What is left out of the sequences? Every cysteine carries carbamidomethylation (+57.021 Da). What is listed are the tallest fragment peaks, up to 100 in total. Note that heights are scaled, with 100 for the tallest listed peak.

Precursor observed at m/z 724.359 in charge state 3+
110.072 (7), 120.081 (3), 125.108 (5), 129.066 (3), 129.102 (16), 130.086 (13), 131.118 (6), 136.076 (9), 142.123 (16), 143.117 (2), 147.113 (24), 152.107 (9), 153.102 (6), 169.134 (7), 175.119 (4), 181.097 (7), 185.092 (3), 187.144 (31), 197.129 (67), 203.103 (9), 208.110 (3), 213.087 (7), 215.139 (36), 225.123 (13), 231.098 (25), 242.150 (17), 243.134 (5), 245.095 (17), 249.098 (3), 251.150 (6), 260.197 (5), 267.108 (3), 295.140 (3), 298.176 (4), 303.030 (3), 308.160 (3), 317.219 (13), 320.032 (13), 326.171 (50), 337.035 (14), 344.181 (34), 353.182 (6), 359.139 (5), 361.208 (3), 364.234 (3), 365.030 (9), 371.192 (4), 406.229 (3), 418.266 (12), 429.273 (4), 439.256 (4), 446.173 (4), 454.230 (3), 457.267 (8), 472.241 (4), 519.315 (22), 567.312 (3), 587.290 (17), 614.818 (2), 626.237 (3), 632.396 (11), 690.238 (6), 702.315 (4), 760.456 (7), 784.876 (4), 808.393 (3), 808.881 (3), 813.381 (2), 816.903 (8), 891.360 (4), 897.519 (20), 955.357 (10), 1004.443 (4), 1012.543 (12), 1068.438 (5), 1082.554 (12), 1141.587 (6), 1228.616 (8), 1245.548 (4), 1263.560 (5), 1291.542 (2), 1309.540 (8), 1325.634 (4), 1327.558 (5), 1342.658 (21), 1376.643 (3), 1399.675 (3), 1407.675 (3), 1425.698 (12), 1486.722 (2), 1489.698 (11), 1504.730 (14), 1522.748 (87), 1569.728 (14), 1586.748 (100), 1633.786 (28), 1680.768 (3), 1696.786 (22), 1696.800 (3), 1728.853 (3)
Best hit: LTELQPM[+15.9949]NSEDHQITTGIK
Probability: 99%
Close rivals: nothing close
Modified residues: oxidation on M7
Elemental formula: C91H151N25O34S
Matched intensity: 70%
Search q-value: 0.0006
Stretches of unproven order: L1-T2
Peaks accounted for: 1586.748 y14, 1522.748 y14-CH4SO, 197.129 b2-H2O, 326.171 b3-H2O, 215.139 b2, 344.181 b3, 187.144 a2, 231.098 internal-TE, 147.113 y1, 519.315 y5, 1342.658 y12, 897.519 y8, 242.150 internal-LQ, 245.095 internal-PM[+15.9949], 129.102 y1-H2O, 1569.728 y14-NH3, 225.123 internal-EL-H2O, 130.086 y1-NH3, 317.219 y3, 1425.698 y13-CH4SO, 418.266 y4, 1012.543 y9, 632.396 y6, 1489.698 y13, 203.103 internal-TT, 1228.616 y11, 457.267 b4, 213.087 internal-TE-H2O, 110.072 imm(H), 760.456 y7, 1141.587 y10, 353.182 internal-ELQ-H2O, 690.238 internal-PM[+15.9949]NSED, 260.197 y2, 243.134 internal-EL, 359.139 internal-PM[+15.9949]N, 371.192 internal-ELQ, 439.256 b4-H2O, 472.241 internal-TELQ, 429.273 a4, 784.876 y14-H2O++, 446.173 internal-PM[+15.9949]NS, 1325.634 y12-NH3, 1696.800 y15-H2O, 185.092 internal-TT-H2O, 567.312 b5-H2O, 614.818 y11++

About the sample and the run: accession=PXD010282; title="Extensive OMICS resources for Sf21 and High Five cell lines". The study's record names Spodoptera frugiperda and Trichoplusia ni. Digestion was done with trypsin. The peak lists were processed by MaxQuant, which moves fragments of known charge to their 1+ m/z.